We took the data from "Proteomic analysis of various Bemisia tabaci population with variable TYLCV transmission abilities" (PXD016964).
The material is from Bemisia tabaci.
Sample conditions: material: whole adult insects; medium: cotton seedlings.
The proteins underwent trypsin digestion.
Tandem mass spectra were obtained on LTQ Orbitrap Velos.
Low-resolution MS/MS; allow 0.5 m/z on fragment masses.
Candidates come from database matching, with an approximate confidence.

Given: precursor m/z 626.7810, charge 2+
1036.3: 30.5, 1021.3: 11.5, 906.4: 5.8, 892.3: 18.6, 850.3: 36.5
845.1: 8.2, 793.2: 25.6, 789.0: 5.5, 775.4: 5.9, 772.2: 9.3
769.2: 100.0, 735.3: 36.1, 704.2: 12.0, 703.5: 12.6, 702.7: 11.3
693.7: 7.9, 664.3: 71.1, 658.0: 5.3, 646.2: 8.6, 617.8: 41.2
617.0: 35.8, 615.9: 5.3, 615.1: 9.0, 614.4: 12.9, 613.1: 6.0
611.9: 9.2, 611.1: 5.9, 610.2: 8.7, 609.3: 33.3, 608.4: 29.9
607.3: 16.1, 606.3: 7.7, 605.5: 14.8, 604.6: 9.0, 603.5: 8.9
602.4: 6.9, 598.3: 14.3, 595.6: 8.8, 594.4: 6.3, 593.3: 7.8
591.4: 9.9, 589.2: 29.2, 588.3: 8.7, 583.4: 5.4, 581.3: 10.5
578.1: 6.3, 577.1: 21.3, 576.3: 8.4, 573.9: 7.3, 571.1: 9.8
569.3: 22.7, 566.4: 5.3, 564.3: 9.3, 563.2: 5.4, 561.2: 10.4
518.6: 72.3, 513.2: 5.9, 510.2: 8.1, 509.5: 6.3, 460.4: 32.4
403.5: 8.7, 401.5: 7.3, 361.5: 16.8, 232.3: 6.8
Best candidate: TDWDAGFVEGR
Match confidence: 0.99
Not ruled out: nothing close
Chemical formula: C55H77N15O19
Explained intensity: 44%
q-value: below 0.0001
Organism: Bemisia tabaci
Residues whose order the peaks leave open: G10-R11
Fragment assignments:
ion	m/z
y2	232.3
y4	460.4
y9^2+	518.6
b5-H2O	571.1
y10^2+	576.3
b5	589.2
y5	607.3
parent-H2O^2+	617.8
b6	646.2
y6	664.3
y7	735.3
b7-H2O	775.4
b7	793.2
y8	850.3
b8	892.3
b9	1021.3
y9	1036.3